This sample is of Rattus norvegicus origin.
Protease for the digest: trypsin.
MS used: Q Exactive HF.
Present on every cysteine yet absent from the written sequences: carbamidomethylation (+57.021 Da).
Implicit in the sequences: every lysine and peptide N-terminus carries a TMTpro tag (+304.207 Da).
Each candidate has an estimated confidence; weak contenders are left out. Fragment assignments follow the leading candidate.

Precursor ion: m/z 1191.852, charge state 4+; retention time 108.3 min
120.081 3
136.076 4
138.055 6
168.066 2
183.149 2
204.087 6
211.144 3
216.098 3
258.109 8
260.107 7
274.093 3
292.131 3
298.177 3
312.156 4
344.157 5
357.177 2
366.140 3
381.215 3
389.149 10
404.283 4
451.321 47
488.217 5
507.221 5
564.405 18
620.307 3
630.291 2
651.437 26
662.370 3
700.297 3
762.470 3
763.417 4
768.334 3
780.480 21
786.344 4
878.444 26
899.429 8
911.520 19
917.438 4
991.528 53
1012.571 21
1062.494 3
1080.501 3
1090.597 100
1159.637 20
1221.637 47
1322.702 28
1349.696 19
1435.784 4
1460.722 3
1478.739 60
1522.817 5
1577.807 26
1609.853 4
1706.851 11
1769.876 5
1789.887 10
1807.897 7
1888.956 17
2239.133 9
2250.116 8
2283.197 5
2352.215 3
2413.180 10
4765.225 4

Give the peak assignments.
[(451.32, "y(1)"), (564.41, "y(2)"), (651.44, "y(3)"), (780.48, "y(4)"), (911.52, "y(5)"), (1012.57, "y(6)"), (1159.64, "y(7)"), (1322.70, "y(8)"), (1435.78, "y(9)"), (1522.82, "y(10)"), (1609.85, "y(11)"), (1769.88, "y(12)"), (2239.13, "y(17)"), (2352.22, "y(18)"), (404.28, "b(1)"), (662.37, "b(3)"), (763.42, "b(4)"), (878.44, "b(5)"), (991.53, "b(6)"), (1090.60, "b(7)"), (1221.64, "b(8)"), (1349.70, "b(9)"), (1478.74, "b(10)"), (1577.81, "b(11)"), (1706.85, "b(12)"), (1807.90, "b(13)"), (2250.12, "b(17)"), (2413.18, "b(18)"), (762.47, "y(4)-H2O"), (1460.72, "b(10)-H2O"), (1789.89, "b(13)-H2O"), (1888.96, "b(14)-H2O"), (183.15, "internal LP-CO"), (211.14, "internal LP"), (216.10, "internal SQ"), (258.11, "internal QE"), (260.11, "internal MQ"), (292.13, "internal QY"), (298.18, "internal PLS"), (344.16, "internal SQQ"), (357.18, "internal QEV"), (389.15, "internal MQE"), (488.22, "internal VMQE"), (507.22, "internal SQQY"), (630.29, "internal PLSTAC"), (120.08, "immonium F"), (136.08, "immonium Y")]

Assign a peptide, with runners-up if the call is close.
1. VEETDIVMQEVETVSQQYLPLSTACSSIYFTMESLK [very high, 99%]

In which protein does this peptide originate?
Cytoplasmic dynein 1 heavy chain 1 (Dync1h1, P38650), residues 3782 to 3817 (not unique: other genes encoding it, 1).

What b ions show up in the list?
b1, b3, b4, b5, b6, b7, b8, b9, b10, b11, b12, b13, b17 and b18.

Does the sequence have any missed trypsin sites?
Missed cleavages: none.

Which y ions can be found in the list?
y1, y2, y3, y4, y5, y6, y7, y8, y9, y10, y11, y12, y17 and y18.